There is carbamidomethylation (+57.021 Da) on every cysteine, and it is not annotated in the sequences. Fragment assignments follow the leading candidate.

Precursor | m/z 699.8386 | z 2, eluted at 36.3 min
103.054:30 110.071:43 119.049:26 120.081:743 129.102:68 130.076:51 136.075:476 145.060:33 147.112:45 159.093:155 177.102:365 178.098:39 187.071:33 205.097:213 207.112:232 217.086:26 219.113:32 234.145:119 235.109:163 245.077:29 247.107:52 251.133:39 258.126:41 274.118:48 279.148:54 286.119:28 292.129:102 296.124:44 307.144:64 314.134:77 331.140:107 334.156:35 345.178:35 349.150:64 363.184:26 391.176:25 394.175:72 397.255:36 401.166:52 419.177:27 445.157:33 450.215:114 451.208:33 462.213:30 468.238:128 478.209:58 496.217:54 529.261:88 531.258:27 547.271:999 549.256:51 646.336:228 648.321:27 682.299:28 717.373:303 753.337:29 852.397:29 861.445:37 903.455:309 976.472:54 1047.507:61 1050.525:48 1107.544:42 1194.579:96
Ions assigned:
y1 147.112
y2 234.145
y3 363.184
y4 450.215
y5 547.271
y6 646.336
y7 717.373
y8 903.455
y9 1050.525
y10 1107.544
y11 1194.579
b2 205.097
b3 292.129
b4 349.150
b5 496.217
b6 682.299
b7 753.337
b8 852.397
y1-H2O 129.102
y3-H2O 345.178
y5-H2O 529.261
b3-H2O 274.118
b4-H2O 331.140
b5-H2O 478.209
a2 177.102
int SG 145.060
int FS-CO 207.112
int FS 235.109
int PSE-H2O 296.124
int PSE 314.134
int FW 334.156
int GFW 391.176
int PSES 401.166
int GFWA 462.213
immonium F 120.081
immonium W 159.093
Match: GFSGFWAVPSESK, 99%
Modified residues: none | Molecular formula: C66H91N15O19 | Calculated monoisotopic mass: 1397.6616 Da | Error: +0.8 ppm | Explained intensity: 76% | Bonds covered: 11 of 12 | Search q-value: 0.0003 | From protein: 4-alpha-glucanotransferase (GSMUA_78630.1, A0A804I688) | Position in protein: 388-400

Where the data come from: Sample: Musa AAB Group. Recorded for this sample: material: fruit pulp; extract: phenol extraction, ammonium acetate precipitation, tryptic digest. Cleavage enzyme: trypsin. The measurements were made on Q Exactive.